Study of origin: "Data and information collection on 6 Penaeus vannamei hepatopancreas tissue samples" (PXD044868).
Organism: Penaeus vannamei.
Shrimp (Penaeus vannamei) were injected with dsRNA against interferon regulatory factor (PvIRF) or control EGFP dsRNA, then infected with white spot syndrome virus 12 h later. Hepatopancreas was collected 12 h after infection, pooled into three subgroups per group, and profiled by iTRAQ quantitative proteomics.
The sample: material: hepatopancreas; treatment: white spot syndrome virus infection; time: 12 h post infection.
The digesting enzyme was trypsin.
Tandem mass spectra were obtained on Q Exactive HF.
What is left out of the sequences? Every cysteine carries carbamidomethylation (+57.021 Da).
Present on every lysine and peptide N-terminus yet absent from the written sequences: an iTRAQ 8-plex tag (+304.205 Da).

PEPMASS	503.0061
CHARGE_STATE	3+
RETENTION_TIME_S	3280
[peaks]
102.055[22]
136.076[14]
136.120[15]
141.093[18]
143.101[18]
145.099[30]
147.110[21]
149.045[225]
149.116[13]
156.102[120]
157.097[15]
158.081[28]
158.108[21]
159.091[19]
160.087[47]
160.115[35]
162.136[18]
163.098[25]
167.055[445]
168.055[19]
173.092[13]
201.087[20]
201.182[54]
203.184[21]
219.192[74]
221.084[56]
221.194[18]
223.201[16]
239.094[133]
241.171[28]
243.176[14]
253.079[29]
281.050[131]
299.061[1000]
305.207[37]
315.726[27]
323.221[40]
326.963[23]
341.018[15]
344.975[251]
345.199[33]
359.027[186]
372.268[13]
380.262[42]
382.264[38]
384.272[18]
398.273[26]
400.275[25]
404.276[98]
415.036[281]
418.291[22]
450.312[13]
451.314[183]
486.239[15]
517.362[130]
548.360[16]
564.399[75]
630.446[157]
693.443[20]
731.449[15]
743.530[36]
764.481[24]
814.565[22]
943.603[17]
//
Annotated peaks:
- y_1, 451.314
- b_3, 630.446
- b_2, 517.362
- b_1, 404.276
- y_2, 564.399
- b_4, 743.530
- y_4, 764.481
- b_5, 814.565
- E immonium, 102.055
- y_3, 693.443
- b_6, 943.603
Candidates:
* VILLAELK (confidence 99%)
Modifications: only the fixed ones | Molecular formula: C57[13C]14H127N15[15N]2O17 | Error: -2.8 ppm | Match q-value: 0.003 | Precursor neutral mass: 1505.996 Da | Specificity: one end was not made by the enzyme